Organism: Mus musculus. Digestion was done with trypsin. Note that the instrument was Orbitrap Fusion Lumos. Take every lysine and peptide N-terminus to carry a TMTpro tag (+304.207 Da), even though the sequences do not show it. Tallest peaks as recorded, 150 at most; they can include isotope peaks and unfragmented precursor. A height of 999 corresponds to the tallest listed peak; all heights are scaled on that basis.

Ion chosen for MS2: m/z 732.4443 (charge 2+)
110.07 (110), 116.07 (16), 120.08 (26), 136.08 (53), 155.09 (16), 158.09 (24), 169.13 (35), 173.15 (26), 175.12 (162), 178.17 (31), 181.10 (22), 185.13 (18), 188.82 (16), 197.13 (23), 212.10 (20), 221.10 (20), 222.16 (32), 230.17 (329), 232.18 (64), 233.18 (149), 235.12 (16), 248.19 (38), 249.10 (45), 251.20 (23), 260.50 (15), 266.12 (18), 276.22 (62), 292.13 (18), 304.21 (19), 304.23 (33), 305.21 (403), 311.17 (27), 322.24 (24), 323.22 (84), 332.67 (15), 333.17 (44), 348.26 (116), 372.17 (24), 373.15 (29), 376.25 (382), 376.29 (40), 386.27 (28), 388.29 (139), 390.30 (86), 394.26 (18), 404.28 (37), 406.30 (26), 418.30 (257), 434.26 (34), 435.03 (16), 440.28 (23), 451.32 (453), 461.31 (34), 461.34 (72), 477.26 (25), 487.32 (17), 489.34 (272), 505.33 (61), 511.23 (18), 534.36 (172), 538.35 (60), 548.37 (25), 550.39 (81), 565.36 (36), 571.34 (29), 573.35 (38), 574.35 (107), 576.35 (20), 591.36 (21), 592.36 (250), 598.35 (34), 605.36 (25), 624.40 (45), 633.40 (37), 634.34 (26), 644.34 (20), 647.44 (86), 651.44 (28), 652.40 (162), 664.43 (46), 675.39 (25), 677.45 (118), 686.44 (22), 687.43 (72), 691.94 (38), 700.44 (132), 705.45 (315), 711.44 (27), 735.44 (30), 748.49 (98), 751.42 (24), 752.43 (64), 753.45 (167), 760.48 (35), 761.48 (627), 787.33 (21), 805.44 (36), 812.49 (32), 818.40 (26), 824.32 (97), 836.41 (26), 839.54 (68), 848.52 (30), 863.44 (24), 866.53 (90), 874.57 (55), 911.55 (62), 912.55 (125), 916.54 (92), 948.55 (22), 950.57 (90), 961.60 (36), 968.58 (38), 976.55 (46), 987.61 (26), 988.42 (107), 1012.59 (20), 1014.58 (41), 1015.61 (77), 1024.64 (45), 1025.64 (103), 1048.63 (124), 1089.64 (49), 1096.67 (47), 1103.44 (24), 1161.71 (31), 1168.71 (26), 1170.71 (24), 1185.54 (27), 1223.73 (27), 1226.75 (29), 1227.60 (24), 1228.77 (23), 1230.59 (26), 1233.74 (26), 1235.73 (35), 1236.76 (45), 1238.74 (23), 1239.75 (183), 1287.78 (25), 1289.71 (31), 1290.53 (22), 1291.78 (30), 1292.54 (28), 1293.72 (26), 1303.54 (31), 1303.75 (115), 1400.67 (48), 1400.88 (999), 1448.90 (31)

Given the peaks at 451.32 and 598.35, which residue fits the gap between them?
The residue matching the gap of 147.03 is methionine (M) with oxidation, residue mass 147.04.

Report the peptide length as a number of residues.
Residue count: 7.

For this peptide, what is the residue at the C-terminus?
The residue is lysine (K).

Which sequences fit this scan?
1. ALYTLM(ox)K (prob. 99%)

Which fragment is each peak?
451.32 y1+, 598.35 y2+, 711.44 y3+, 812.49 y4+, 376.25 b1+, 489.34 b2+, 652.40 b3+, 753.45 b4+, 866.53 b5+, 534.36 y2-CH4SO+, 647.44 y3-CH4SO+, 748.49 y4-CH4SO+, 911.55 y5-CH4SO+, 1024.64 y6-CH4SO+, 848.52 b5-H2O+, 348.26 a1+, 461.34 a2+, 624.40 a3+, 700.44 precursor-CH4SO++, 136.08 imm. Y, 305.21 whole tag

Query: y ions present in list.
y1, y2, y3 and y4.

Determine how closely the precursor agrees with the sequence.
A theoretical m/z of 732.4430 puts the error at +1.8 ppm.

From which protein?
Lipid droplet-associated hydrolase (Ldah, Q8BVA5), residues 66 to 72.